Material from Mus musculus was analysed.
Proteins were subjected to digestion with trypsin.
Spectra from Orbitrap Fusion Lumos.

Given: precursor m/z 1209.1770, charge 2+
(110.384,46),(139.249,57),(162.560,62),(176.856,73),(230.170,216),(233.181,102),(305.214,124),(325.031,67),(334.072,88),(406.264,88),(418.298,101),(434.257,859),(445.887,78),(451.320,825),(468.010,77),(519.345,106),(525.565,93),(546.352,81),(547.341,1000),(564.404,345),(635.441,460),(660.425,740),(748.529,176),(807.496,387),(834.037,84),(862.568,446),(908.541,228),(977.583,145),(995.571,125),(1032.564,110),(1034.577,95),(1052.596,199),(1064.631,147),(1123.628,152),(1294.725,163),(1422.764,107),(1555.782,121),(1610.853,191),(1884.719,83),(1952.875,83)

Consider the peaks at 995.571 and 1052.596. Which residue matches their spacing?
Taking the difference yields 57.025, in agreement with glycine (G), residue mass 57.021.

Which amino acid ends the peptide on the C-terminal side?
K, lysine.

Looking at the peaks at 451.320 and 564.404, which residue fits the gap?
Between the peaks lies a gap of 113.084, matching leucine or isoleucine (L/I), for which the residue mass is 113.084.

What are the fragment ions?
451.320 → y1
564.404 → y2
635.441 → y3
748.529 → y4
862.568 → y5
1064.631 → y7
1294.725 → y9
1422.764 → y11
1610.853 → y13
434.257 → b1
547.341 → b2
660.425 → b3
807.496 → b4
908.541 → b5
995.571 → b6
1052.596 → b7
1123.628 → b8
1555.782 → b12
1034.577 → b7-H2O
406.264 → a1
519.345 → a2
305.214 → whole tag

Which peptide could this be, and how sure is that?
(tmtpro)-EIIFTSGATESN(deam)NIAIK(tmtpro)
Conf.: 99%
Could also be: none close